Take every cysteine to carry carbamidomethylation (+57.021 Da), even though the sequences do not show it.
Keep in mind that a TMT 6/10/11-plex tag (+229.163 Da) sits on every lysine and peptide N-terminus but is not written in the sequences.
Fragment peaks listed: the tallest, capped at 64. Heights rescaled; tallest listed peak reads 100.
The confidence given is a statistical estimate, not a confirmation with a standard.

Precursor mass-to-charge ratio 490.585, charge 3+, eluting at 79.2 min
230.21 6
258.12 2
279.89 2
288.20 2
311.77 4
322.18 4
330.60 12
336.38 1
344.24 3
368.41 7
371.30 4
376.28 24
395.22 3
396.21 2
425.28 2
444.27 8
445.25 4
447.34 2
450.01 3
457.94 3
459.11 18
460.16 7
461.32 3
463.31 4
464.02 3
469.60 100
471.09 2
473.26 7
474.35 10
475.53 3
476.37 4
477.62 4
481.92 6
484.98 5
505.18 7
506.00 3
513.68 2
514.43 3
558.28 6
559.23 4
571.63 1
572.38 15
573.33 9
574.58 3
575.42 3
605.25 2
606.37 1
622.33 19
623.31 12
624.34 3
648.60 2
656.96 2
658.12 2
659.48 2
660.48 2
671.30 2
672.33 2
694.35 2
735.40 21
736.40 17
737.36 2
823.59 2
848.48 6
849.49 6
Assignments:
ion	m/z
y(2)	322.18
y(3)	459.11
y(4)	622.33
y(4)(2+)	311.77
b(2)	444.27
b(3)	572.38
b(5)	848.48
y(5) or b(4)	735.40
y(3) iso1	460.16
Possible identities: {"VDQYLYHM(ox)R": "99%"}
Mods: oxidation on M8; Elemental formula: C63[13C]4H101N16[15N]O18S; Theoretical neutral mass: 1468.7336 Da; Intensity explained: 23%; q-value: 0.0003; Measured neutral mass: 1468.733 Da; Order not shown by the fragments: V1-D2, Y4-L5, M8-R9

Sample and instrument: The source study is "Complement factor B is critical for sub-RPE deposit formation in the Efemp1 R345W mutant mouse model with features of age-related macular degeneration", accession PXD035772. The sample was obtained from Mus musculus. Protease for the digest: trypsin. The peptide ions were fragmented by CID; the mass spectrometer was Orbitrap Fusion Lumos. Fragment m/z values are accurate only to about 0.5.